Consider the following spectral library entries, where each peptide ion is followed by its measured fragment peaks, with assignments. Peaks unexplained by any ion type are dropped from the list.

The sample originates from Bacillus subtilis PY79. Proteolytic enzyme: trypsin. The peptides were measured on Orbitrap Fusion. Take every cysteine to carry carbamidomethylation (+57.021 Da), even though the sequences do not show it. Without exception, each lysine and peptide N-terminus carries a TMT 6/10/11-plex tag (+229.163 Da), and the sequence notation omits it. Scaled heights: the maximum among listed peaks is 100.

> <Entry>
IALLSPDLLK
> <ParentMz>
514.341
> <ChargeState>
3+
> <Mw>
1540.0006
mz RelativeIntensity annotation
185.093 12 internal SP
201.124 5 internal LS
213.088 44 internal PD
230.171 52 tag ion
300.120 9 internal SPD
315.261 17 a1
326.172 12 internal PDL
343.256 38 b1
376.277 97 y1
386.298 6 a2
414.293 58 b2
489.362 78 y2
499.383 10 a3
527.378 100 b3
602.446 39 y3
612.467 7 a4
640.462 69 b4
699.499 6 a5
709.483 15 b5-H2O
717.474 35 y4
727.494 45 b5
814.527 25 y5
921.564 7 b7-H2O
939.574 36 b7
Conf.: very strong

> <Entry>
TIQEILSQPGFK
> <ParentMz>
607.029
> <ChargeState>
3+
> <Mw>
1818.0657
mz RelativeIntensity annotation
101.071 3 imm(Q)
102.055 3 imm(E)
120.081 8 imm(F)
155.082 3 internal PG
201.124 2 internal LS
216.098 2 internal SQ
230.171 27 tag ion
331.218 4 b1
376.277 27 y1
416.308 2 a2
444.303 20 b2
506.319 2 y2-NH3
523.346 14 y2
572.363 24 b3
580.367 25 y3
673.410 10 a4
677.421 85 y4
701.406 100 b4
786.495 9 a5
788.454 6 y5-NH3
814.490 44 b5
892.513 4 y6
927.574 11 b6
996.595 7 b7-H2O
1014.608 4 b7
Conf.: very strong